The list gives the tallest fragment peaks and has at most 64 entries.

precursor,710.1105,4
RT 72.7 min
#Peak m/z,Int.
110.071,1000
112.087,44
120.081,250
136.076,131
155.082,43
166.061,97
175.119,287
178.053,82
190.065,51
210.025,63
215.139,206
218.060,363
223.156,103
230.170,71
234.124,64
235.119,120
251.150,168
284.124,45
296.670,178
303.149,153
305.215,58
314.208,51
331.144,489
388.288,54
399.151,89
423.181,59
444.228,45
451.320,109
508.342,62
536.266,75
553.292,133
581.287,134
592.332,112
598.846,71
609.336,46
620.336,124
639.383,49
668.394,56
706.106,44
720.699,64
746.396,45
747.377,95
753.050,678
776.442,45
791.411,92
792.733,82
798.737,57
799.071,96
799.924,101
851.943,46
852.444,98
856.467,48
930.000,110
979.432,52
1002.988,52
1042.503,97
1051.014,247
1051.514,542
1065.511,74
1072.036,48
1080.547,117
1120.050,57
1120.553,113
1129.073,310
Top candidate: C(cam)GILHPGEDFLC(cam)LEGK(tmtpro)DFNRR - 99%
Calculated mass: 2836.4073 Da
Error: +2.0 ppm
Share of listed intensity explained: 68%
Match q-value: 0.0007
Protein: Plasma membrane calcium-transporting ATPase 1 (Atp2b1, G5E829)
Position in protein: 722-742
Species: Mus musculus
Residues the ladder does not order: C1-G2, G7-D9, C12-E14, G15-D17, F18-R20
Annotation: y1+ 175.119, y4+ 592.332, y4++ 296.670, y7++ 598.846, y10++ 799.924, y11++ 856.467, y12++ 930.000, y12+++ 620.336, y15++ 1080.547, y15+++ 720.699, y16++ 1129.073, y16+++ 753.050, y17+++ 798.737, b2+ 218.060, b3+ 331.144, b4+ 444.228, b5+ 581.287, b9+ 979.432, y10-NH3++ 791.411, y15-NH3++ 1072.036, y16-NH3++ 1120.553, a2+ 190.065, a3+ 303.149, a5+ 553.292, PG internal 155.082, LH-CO internal 223.156, HP internal 235.119, LH internal 251.150, PGE internal 284.124, PGED internal 399.151, immonium H 110.071, immonium R-NH3 112.087, immonium F 120.081, intact tag 305.215, y17+++ isotope 799.071

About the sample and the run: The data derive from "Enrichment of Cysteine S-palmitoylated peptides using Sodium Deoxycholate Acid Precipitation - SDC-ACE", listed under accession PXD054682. The study's record names Acyrthosiphon pisum and Mus musculus. The sample: material: tissue membrane protein fraction (pooled TMT mix of six tissues); tmt channels: kidney, heart, brain, liver, brown adipose tissue, white adipose tissue (2 replicates each), tissue mixture; extract: SDC-ACE enriched de-palmitoylated peptides; method: TMTpro labelling, high pH RP fractionation, Orbitrap Exploris 480, HCD; fraction: high pH fraction 04. Digestion was done with trypsin. Fragmentation was done with HCD.